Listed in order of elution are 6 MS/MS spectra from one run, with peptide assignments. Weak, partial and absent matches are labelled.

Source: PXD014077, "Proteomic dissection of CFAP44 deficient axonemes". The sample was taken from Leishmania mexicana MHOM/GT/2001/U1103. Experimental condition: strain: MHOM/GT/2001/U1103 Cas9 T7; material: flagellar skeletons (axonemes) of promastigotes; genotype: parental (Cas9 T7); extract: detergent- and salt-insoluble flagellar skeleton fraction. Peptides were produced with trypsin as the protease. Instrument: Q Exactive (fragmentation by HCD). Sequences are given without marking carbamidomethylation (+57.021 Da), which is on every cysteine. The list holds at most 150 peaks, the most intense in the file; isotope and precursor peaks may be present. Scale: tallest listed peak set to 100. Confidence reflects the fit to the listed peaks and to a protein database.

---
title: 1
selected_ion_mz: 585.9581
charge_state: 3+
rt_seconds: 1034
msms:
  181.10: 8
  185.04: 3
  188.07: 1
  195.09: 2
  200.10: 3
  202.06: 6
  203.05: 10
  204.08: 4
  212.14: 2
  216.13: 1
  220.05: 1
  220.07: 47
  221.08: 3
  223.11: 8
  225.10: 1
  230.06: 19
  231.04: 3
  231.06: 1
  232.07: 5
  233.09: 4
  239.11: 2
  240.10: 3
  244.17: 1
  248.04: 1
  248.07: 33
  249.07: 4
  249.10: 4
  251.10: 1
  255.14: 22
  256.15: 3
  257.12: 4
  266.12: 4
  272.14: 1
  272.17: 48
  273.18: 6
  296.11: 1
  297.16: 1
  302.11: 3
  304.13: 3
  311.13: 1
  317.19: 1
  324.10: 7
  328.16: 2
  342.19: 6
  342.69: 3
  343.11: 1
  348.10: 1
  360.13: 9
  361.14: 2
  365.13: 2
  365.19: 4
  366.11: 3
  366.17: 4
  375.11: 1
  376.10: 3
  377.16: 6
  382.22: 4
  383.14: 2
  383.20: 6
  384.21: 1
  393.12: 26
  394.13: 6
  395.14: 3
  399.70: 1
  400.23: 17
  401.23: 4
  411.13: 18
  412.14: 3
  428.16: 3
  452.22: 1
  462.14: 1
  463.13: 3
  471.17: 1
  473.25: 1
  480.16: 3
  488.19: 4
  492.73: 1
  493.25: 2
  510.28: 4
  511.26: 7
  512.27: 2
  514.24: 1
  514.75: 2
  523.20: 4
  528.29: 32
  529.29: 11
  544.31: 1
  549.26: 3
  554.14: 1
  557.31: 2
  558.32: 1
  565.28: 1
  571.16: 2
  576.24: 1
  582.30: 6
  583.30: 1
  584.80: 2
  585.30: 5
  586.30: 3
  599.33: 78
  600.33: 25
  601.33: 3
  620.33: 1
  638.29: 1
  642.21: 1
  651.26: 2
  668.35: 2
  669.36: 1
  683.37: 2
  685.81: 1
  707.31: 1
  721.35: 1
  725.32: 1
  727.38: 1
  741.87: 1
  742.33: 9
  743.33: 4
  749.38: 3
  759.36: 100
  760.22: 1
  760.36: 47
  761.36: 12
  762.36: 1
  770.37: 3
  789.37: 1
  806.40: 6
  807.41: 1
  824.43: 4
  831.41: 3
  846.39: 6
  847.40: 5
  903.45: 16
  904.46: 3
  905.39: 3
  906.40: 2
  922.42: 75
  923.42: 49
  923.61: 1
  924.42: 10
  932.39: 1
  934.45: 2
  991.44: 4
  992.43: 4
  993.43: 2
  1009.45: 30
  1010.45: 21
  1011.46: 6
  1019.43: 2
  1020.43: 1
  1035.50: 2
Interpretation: no confident match
Several fragments fit a peptide of similar m/z: CSYCAQQPR [z=2] - 248.07 (b_2) | 272.17 (y_2) | 400.23 (y_3) | 411.13 (b_3) | 528.29 (y_4) | 571.16 (b_4) | 599.33 (y_5) | 759.36 (y_6) | 922.42 (y_7) | 1009.45 (y_8)

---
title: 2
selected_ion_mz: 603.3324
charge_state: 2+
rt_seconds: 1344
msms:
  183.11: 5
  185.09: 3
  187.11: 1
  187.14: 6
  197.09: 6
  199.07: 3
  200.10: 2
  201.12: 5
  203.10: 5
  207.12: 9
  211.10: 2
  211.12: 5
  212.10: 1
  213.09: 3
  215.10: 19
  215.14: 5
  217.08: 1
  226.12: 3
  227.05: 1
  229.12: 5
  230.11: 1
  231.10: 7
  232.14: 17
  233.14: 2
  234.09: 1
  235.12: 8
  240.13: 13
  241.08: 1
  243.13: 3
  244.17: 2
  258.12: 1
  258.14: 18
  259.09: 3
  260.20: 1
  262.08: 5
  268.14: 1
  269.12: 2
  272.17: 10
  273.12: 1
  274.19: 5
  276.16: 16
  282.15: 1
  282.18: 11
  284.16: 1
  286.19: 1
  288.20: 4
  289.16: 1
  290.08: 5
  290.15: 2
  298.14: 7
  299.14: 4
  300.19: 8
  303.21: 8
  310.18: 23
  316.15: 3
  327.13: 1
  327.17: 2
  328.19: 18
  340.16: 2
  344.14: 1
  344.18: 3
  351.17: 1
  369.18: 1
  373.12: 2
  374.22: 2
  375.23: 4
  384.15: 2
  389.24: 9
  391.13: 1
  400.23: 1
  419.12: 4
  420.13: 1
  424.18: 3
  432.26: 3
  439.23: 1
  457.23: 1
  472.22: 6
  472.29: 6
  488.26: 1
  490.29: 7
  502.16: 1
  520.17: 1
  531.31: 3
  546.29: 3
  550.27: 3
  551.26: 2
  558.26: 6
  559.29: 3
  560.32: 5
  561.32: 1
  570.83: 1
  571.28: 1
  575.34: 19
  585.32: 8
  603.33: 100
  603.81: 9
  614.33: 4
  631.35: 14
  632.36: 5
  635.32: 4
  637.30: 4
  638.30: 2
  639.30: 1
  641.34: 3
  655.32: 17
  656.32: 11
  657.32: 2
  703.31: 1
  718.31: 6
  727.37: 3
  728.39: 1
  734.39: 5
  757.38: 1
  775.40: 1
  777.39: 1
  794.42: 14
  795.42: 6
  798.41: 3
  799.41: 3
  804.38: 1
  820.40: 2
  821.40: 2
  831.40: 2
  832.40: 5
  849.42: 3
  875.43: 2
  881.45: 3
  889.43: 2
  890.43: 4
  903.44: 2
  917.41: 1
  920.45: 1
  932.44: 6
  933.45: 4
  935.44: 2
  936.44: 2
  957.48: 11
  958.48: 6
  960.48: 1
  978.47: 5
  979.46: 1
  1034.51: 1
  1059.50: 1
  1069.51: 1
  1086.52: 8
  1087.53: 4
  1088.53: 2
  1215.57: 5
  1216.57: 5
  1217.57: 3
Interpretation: not identified

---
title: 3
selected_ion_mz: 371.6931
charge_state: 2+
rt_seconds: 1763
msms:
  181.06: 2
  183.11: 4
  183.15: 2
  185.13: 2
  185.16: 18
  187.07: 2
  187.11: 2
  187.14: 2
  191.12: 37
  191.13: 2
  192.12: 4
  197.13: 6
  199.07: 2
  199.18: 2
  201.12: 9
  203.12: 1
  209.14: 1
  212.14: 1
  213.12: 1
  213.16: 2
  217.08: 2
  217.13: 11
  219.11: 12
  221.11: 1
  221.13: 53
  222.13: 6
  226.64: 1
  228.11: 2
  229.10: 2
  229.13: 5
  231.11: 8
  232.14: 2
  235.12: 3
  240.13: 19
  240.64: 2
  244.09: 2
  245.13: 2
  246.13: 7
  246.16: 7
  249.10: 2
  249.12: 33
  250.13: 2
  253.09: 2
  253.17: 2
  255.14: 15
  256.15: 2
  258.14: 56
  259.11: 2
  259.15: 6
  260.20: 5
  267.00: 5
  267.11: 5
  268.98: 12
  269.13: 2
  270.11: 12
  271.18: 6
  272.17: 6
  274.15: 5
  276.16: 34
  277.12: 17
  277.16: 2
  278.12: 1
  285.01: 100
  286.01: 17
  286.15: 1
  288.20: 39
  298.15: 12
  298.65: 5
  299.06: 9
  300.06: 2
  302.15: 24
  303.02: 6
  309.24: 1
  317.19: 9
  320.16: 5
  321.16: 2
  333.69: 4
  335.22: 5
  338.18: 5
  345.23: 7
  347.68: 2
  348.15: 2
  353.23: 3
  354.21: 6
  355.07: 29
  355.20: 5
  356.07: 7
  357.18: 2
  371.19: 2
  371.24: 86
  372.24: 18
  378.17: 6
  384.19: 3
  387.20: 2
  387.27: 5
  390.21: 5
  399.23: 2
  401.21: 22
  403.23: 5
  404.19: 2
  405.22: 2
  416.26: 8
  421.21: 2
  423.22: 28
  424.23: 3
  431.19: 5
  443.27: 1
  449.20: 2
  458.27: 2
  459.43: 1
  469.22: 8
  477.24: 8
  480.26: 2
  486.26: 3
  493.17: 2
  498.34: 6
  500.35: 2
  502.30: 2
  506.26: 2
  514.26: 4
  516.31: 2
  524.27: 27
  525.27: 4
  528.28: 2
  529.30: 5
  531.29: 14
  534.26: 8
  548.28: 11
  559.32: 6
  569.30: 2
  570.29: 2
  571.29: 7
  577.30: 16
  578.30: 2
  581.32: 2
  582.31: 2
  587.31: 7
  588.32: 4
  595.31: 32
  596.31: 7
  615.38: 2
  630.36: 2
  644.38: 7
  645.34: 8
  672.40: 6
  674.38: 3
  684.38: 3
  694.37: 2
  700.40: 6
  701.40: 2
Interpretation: no confident match

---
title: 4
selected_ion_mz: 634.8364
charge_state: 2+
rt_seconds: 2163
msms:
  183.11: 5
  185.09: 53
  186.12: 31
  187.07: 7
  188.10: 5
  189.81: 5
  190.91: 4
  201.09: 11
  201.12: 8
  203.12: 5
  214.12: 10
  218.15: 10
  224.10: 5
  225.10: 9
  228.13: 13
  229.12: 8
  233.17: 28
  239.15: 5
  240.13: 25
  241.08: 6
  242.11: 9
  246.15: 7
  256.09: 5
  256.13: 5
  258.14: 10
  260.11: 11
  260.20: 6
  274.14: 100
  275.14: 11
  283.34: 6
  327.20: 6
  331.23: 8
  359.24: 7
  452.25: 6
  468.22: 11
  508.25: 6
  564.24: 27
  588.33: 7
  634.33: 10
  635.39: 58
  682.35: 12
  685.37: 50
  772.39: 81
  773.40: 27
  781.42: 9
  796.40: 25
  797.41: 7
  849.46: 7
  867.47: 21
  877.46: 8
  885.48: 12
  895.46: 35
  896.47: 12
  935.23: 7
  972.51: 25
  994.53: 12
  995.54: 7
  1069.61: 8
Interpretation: AAGPSISPNDALR (strong, 90%)
Peak annotations: 224.10 (int(GPS-H2O)) | 242.11 (int(GPS)) | 359.24 (y_3) | 685.37 (y_6) | 772.39 (y_7) | 773.40 (y_7 M+1) | 867.47 (y_8-H2O) | 885.48 (y_8) | 972.51 (y_9)

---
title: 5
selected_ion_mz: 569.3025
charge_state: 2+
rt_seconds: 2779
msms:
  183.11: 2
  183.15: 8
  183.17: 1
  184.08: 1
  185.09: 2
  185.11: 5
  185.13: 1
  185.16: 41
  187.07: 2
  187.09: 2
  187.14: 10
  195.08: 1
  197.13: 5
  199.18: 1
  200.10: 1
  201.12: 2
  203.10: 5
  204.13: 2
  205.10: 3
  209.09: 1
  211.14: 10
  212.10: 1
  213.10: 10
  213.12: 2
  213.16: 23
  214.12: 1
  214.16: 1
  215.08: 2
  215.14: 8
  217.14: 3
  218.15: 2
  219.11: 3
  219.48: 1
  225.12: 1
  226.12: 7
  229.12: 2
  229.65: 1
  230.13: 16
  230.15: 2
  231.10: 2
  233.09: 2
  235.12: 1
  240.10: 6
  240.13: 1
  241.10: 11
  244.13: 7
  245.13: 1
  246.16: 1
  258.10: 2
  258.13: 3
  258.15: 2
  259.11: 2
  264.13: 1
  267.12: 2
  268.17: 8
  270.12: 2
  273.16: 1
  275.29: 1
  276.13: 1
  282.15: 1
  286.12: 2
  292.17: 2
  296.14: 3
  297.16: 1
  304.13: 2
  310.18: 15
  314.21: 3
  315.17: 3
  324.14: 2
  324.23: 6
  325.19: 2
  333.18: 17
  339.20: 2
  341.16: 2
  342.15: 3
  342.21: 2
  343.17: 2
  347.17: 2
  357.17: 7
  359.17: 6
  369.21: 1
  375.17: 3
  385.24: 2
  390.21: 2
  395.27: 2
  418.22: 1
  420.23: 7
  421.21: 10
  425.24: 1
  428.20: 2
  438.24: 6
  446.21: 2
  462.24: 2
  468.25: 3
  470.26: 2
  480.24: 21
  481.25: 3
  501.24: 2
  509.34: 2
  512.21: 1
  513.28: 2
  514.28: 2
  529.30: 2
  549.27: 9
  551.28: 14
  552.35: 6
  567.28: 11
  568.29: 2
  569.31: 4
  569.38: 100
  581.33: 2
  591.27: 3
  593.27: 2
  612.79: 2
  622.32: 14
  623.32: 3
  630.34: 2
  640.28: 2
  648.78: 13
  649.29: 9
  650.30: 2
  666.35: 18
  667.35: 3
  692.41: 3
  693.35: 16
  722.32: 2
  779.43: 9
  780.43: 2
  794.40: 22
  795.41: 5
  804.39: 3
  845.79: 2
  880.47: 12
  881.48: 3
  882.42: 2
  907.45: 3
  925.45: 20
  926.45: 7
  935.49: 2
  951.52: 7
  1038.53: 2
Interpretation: VLMTAAAFGEK (very strong, 99%)
Peak annotations: 185.16 (a_2) | 213.16 (b_2) | 214.16 (b_2 M+1) | 226.12 (int(TAA-H2O)) | 244.13 (int(TAA)) | 245.13 (int(TAA) M+1) | 258.15 (y_2-H2O) | 276.13 (int(AFG)) | 286.12 (int(MTA-H2O)) | 304.13 (int(MTA)) | 315.17 (y_3-H2O) | 333.18 (y_3) | 375.17 (int(MTAA)) | 462.24 (y_4-H2O) | 480.24 (y_4) | 481.25 (y_4 M+1) | 551.28 (y_5) | 622.32 (y_6) | 623.32 (y_6 M+1) | 693.35 (y_7) | 794.40 (y_8) | 795.41 (y_8 M+1) | 925.45 (y_9) | 926.45 (y_9 M+1) | 1038.53 (y_10)
Another precursor seems to contribute: WATLVEQYK [z=2] - 258.13 (b_2) | 310.18 (y_2) | 359.17 (b_3) | 438.24 (y_3) | 567.28 (y_4) | 666.35 (y_5) | 779.43 (y_6) | 880.47 (y_7) | 951.52 (y_8)

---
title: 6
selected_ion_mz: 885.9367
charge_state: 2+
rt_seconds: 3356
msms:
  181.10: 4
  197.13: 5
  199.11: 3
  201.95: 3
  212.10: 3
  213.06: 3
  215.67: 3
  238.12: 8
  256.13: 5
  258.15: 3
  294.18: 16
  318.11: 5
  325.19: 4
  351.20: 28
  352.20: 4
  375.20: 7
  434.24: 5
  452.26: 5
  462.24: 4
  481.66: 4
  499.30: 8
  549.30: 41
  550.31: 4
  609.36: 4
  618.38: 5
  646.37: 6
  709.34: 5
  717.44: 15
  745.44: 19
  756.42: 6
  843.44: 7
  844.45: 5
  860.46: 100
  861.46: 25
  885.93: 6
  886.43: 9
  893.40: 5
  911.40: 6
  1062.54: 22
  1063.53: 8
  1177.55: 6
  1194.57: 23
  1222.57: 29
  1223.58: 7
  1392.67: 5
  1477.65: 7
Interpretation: no reliable match